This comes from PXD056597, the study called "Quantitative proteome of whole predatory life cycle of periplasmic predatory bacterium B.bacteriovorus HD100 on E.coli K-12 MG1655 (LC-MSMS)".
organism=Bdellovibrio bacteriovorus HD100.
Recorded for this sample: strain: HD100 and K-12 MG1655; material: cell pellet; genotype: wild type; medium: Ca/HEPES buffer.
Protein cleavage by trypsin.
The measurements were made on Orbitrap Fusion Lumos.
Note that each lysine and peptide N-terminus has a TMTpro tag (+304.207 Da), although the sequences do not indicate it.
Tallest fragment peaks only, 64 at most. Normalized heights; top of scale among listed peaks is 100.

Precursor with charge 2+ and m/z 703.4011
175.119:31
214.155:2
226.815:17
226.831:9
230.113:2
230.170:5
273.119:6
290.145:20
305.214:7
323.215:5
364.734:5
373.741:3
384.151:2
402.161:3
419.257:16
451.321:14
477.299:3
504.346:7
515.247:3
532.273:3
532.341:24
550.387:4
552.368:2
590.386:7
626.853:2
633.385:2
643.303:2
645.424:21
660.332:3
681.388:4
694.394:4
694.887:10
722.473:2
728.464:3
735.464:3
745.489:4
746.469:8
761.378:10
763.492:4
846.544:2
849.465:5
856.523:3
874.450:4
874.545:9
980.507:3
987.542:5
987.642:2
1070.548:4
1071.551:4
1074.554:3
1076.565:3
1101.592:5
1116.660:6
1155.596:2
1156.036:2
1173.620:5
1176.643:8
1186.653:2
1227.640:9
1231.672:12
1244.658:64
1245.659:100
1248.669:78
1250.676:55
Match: NLITQLEDR [99%]
Modified residues: only the fixed ones; Cleavages seen: 7 of 8; From protein: D-alanyl-D-alanine carboxypeptidease, putative (Bd1951, Q6MLQ6); Protein positions: 9-17; Order taken from the database: L6-E7
Peaks accounted for: 175.12 y1, 290.15 y2, 532.27 y4, 660.33 y5, 761.38 y6, 874.45 y7, 987.54 y8, 419.26 b1, 532.34 b2, 645.42 b3, 746.47 b4, 874.55 b5, 1116.66 b7, 1231.67 b8, 273.12 y2-NH3, 402.16 y3-NH3, 515.25 y4-NH3, 643.30 y5-NH3, 728.46 b4-H2O, 856.52 b5-H2O, 504.35 a2, 694.39 precursor-H2O++, 694.89 precursor-NH3++, 305.21 intact tag